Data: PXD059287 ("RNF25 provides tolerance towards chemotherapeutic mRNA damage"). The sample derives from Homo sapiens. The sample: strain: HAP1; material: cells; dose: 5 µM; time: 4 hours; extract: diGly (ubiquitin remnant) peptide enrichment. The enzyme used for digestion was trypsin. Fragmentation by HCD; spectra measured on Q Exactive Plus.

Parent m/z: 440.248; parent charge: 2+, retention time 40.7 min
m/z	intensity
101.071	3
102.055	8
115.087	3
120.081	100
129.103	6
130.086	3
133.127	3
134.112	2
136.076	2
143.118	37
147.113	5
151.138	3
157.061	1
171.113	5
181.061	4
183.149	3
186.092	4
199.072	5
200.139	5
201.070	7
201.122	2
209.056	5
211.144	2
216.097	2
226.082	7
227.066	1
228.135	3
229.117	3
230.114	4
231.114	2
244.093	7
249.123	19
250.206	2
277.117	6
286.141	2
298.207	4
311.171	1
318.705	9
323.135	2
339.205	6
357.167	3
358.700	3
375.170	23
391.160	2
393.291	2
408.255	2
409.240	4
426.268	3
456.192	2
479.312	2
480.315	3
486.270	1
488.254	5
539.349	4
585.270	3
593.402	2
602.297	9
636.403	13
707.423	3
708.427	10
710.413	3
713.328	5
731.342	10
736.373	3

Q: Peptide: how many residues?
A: 7 residues.

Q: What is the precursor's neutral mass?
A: Multiplying (m/z − 1.00728) by 2 gives a neutral mass of 878.481 Da.

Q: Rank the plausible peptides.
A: ENPLQFK[Label:2H(4)]
Reliability: firm

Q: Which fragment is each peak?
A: imm(F) 120.081, y5 636.403, y5++ 318.705, a1 102.055, b2 244.093, b2-H2O 226.082, internal PLQ 339.205, y2 298.207, y3-NH3 409.240, y4 539.349, internal PL-CO 183.149, y1 151.138, imm(Q) 101.071, y3 426.268, y1-H2O 133.127, y3-H2O 408.255, internal PL 211.144, y1-NH3 134.112, a2 216.097, b3-H2O 323.135, b2-NH3 227.066, internal PLQF 486.270

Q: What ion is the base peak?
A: Ion imm(F) is the peak at m/z 120.081: the immonium ion of phenylalanine.

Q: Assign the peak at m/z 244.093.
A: m/z 244.093 = b2; the first 2 residues (EN), charge 1+.